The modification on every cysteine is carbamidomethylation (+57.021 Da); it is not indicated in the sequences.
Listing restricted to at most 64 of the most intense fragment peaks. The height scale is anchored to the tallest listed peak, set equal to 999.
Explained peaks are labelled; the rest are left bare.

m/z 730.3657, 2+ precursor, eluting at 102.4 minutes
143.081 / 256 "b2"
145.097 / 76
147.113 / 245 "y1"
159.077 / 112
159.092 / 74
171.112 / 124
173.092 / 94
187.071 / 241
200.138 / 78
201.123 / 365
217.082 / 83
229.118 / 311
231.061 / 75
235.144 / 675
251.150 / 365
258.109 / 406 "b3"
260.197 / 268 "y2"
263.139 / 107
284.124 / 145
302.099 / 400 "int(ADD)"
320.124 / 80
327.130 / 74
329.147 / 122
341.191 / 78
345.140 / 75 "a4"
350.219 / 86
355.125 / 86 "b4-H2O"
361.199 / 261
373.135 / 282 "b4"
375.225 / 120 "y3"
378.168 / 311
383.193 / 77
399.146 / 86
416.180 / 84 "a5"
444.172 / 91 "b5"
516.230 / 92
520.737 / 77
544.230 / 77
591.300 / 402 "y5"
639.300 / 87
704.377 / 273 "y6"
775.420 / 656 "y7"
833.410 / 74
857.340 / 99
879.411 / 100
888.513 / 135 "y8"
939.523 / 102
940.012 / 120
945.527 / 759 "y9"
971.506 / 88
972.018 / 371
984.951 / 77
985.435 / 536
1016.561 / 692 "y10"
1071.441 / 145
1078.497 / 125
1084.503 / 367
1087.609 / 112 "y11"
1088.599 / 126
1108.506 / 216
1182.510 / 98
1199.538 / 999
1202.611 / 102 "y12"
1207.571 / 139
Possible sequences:
  AADDAAGLAISEN[Deamidated]LK (0.99)
Mods: deamidation on N13
Chemical formula: C61H102N16O25
Mass error: -2.3 ppm
Bonds covered: 12 of 14
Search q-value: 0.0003
Precursor neutral mass: 1458.717 Da
Residues whose order the peaks leave open: S11-E12

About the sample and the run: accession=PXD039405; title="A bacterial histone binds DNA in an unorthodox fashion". Proteolysis was carried out with trypsin. Fragmentation was carried out by HCD.